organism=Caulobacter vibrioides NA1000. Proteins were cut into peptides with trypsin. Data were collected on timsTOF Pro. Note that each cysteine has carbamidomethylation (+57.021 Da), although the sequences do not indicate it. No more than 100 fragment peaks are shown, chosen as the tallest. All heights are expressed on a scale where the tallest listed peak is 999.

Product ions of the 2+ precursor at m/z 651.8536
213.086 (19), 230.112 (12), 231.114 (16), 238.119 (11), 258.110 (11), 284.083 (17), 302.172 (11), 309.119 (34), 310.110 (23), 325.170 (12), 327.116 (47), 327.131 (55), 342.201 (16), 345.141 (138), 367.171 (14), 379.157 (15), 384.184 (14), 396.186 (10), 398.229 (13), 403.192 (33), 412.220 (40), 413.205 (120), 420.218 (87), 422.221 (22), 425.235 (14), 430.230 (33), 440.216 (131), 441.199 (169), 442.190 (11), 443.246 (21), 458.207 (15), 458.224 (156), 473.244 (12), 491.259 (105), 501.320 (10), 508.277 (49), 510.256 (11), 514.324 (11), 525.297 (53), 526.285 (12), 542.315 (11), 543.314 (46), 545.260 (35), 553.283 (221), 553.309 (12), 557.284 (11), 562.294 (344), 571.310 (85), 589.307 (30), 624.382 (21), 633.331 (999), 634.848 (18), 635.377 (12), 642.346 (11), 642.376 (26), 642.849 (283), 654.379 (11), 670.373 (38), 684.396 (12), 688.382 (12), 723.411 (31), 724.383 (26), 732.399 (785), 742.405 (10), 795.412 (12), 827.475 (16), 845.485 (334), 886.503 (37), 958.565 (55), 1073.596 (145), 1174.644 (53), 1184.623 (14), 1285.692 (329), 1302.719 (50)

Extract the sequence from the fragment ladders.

Precursor m/z 651.8536 at 2+ works out to 1301.693 Da neutral mass.

y ladder, starting at 19.018 for water plus a proton, read from the C-terminus:
y? 420.218: +401.200 = an unresolved gap
y? 491.259: +71.041 = A
y? 562.294: +71.035 = A
y? 633.331: +71.037 = A
y? 732.399: +99.068 = V
y? 845.485: +113.086 = L/I
y? 958.565: +113.080 = L/I
y? 1073.596: +115.031 = D
y? 1174.644: +101.048 = T
Remainder from the last y ion to MH+: 128.06 = Q

b-ion series, N-terminus onward, starting at 1.007 (a proton):
b2 230.112: +229.105 = perhaps Q + T (order unknown)
b3 345.141: +115.029 = D
b4 458.224: +113.083 = L/I
b5 571.310: +113.086 = L/I
b6 670.373: +99.063 = V

Result: QTDLLVAAA[401.200], incomplete where a mass is shown. I and L are not distinguished.

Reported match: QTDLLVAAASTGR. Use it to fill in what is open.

STGR accounts for the 401.200 gap (calc. 401.202).
The whole peptide comes to 1301.694 Da, against 1301.693 measured.

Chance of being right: 99%
Annotated peaks:
213.086: b2-NH3
230.112: b2
327.131: b3-H2O
342.201: int(DLL)
345.141: b3
403.192: y4-NH3
420.218: y4
430.230: a4
440.216: b4-H2O
441.199: b4-NH3
458.224: b4
473.244: y5-H2O
491.259: y5
543.314: a5
562.294: y6
571.310: b5
633.331: y7
642.849: p-H2O(2+)
670.373: b6
723.411: b7-H2O
724.383: b7-NH3
732.399: y8
827.475: y9-H2O
845.485: y9
958.565: y10
1073.596: y11
1174.644: y12